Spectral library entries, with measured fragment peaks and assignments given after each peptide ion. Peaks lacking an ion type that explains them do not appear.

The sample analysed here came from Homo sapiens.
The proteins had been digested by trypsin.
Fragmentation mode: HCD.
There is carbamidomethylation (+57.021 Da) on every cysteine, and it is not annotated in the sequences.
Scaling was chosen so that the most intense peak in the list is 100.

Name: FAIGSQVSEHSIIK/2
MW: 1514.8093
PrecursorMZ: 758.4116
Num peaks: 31
101.072 12 Q immonium
110.072 11 H immonium
120.081 59 F immonium
129.103 17 y(1)-H2O
130.087 15 y(1)-NH3
147.113 31 y(1)
171.113 7 int IG
191.118 47 a(2)
216.099 8 int SQ
219.113 94 b(2)
260.198 22 y(2)
273.121 9 int GSQ
460.316 16 y(4)
512.282 6 y(9)-NH3(2+)
564.308 9 y(10)(2+)
583.816 7 y(11)-H2O(2+)
592.819 25 y(11)(2+)
597.371 27 y(5)
649.362 32 y(12)(2+)
684.879 7 y(13)(2+)
726.422 13 y(6)
813.449 62 y(7)
912.518 45 y(8)
1023.555 10 y(9)-NH3
1040.578 16 y(9)
1127.608 31 y(10)
1143.551 7 b(11)
1166.620 13 y(11)-H2O
1184.631 100 y(11)
1238.616 6 b(12)-H2O
1297.719 21 y(12)
Conf.: 0.99

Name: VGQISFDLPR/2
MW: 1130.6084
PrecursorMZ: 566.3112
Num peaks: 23
101.072 42 Q immonium
120.081 19 F immonium
129.103 8 a(2)
157.098 13 b(2)
175.120 11 y(1)
186.088 14 int GQ
201.124 4 int IS
214.155 8 int QI-CO
242.150 3 int QI
255.146 14 y(2)-NH3
257.162 7 a(3)
272.173 18 y(2)
285.157 44 b(3)
350.134 7 int SFD
385.257 39 y(3)
479.263 8 y(8)-H2O(2+)
500.283 13 y(4)
647.352 22 y(5)
734.386 100 y(6)
847.470 48 y(7)
975.521 3 y(8)
1015.521 6 y(9)-NH3
1032.549 22 y(9)
Conf.: 0.99

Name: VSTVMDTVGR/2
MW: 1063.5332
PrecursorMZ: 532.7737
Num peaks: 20
104.053 2 M immonium
159.113 11 a(2)
169.097 3 b(2)-H2O
173.129 16 int TV-CO
175.119 9 y(1)
183.113 6 int TV-H2O
187.108 6 b(2)
201.123 4 int TV
232.141 5 y(2)
270.146 19 b(3)-H2O
288.156 3 b(3)
331.210 3 y(3)
369.214 4 b(4)-H2O
430.719 5 y(8)-H2O(2+)
432.259 27 y(4)
547.286 35 y(5)
678.327 100 y(6)
777.395 38 y(7)
878.444 35 y(8)
965.476 33 y(9)
Conf.: 0.99